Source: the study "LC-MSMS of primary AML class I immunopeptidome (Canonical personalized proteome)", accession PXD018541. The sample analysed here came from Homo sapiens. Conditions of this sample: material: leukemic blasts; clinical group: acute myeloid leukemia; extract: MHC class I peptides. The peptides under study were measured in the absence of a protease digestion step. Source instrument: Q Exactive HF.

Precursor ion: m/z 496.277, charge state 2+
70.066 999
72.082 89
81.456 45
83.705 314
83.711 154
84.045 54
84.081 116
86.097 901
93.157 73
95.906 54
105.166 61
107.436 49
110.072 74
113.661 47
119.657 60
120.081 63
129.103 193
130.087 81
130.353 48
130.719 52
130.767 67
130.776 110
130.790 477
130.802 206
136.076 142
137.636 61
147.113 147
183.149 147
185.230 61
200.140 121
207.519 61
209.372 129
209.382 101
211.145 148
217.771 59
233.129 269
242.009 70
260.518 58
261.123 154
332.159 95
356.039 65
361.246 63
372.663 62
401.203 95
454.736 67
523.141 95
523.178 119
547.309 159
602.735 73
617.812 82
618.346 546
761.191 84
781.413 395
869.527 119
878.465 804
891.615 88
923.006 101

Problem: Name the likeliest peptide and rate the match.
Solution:
  IPYAGETLK: 0.99

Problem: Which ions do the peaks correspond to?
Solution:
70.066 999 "P immonium"
72.082 89 "?"
81.456 45 "?"
83.705 314 "?"
83.711 154 "?"
84.045 54 "E-H2O immonium"
84.081 116 "K-NH3 immonium"
86.097 901 "L/I immonium"
93.157 73 "?"
95.906 54 "?"
105.166 61 "?"
107.436 49 "?"
110.072 74 "?"
113.661 47 "?"
119.657 60 "?"
120.081 63 "?"
129.103 193 "y1-H2O"
130.087 81 "y1-NH3"
130.353 48 "?"
130.719 52 "?"
130.767 67 "?"
130.776 110 "?"
130.790 477 "?"
130.802 206 "?"
136.076 142 "Y immonium"
137.636 61 "?"
147.113 147 "y1"
183.149 147 "a2"
185.230 61 "?"
200.140 121 "?"
207.519 61 "?"
209.372 129 "?"
209.382 101 "?"
211.145 148 "b2"
217.771 59 "?"
233.129 269 "internal-PY-CO"
242.009 70 "?"
260.518 58 "?"
261.123 154 "internal-PY"
332.159 95 "internal-PYA"
356.039 65 "?"
361.246 63 "y3"
372.663 62 "?"
401.203 95 "internal-GETL"
454.736 67 "?"
523.141 95 "?"
523.178 119 "?"
547.309 159 "y5"
602.735 73 "?"
617.812 82 "?"
618.346 546 "y6"
761.191 84 "?"
781.413 395 "y7"
869.527 119 "?"
878.465 804 "y8"
891.615 88 "?"
923.006 101 "?"

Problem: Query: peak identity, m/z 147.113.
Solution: For m/z 147.113, the assignment is y1: the last residue (K), charge 1+.